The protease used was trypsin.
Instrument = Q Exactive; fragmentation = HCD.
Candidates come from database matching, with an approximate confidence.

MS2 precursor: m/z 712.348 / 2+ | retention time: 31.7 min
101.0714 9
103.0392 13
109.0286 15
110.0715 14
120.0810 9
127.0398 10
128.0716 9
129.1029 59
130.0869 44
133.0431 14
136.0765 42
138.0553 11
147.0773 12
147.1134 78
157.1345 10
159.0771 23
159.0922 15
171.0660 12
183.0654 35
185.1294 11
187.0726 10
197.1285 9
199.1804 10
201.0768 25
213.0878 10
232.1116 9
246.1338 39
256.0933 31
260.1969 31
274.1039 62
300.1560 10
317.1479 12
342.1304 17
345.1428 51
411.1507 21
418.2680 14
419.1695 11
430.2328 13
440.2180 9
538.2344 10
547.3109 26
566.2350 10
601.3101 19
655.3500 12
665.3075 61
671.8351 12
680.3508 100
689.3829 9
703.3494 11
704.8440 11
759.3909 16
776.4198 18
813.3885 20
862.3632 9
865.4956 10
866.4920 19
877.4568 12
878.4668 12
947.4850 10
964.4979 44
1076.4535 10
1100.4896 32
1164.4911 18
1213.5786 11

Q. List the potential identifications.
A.
- RM[Oxidation]DFVPDESAIK	99%

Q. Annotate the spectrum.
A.
precursor-CH4SO^2	680.3508
y1	147.1134
b5	665.3075
y1-H2O	129.1029
y1-NH3	130.0869
y2	260.1969
y5	547.3109
b7-CH4SO	813.3885
b5-CH4SO	601.3101
b10	1164.4911
PDE internal	342.1304
y7	759.3909
y4	418.2680
precursor-H2O^2	703.3494
b11-CH4SO	1213.5786
b3	419.1695
b9-H2O^2	538.2344
b4	566.2350
b9-NH3	1076.4535
immonium F	120.0810

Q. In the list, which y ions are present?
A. y1, y2, y4, y5 and y7.

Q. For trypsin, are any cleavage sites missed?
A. The number of missed sites is 1: after R1.

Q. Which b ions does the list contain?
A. b3, b4, b5 and b10.

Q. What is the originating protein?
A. Small ribosomal subunit protein eS17z (RPS17A, P49205, Arabidopsis thaliana), residues 81 to 92 (other genes whose proteins hold it: 8).